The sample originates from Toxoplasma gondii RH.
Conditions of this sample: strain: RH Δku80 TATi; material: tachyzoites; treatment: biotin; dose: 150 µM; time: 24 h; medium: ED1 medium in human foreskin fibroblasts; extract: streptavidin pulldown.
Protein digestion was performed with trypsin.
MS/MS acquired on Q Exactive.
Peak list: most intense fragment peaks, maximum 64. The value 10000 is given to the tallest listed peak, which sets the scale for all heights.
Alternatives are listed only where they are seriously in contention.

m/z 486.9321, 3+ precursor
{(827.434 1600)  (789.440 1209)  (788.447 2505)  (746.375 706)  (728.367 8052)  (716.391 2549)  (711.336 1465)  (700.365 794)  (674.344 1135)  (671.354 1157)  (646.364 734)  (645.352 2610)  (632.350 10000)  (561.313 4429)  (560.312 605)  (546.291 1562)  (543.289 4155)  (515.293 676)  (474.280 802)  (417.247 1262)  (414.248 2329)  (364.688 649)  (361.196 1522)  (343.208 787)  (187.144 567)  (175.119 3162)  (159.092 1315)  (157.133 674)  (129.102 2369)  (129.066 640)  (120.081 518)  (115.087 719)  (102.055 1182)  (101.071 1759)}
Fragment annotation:
  101.07 immonium Q
  102.06 immonium E
  120.08 b2-NH3++
  159.09 immonium W
  175.12 y1
  343.21 b3
  361.20 y2
  364.69 b7++
  414.25 b4
  474.28 y3
  515.29 a5
  543.29 b5
  561.31 y4
  632.35 y5
  671.35 b6
  711.34 b7-NH3
  728.37 b7
  788.45 y7
  827.43 b8
ID: RVSAEQGVASLWR
Conf.: 99%
Theoretical neutral mass: 1457.7739 Da | Error: +0.4 ppm | Explained intensity: 73% | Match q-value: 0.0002 | Protein match: ADP/ATP translocase (BN1205_001930, B9PRA8) | Taxon: Toxoplasma gondii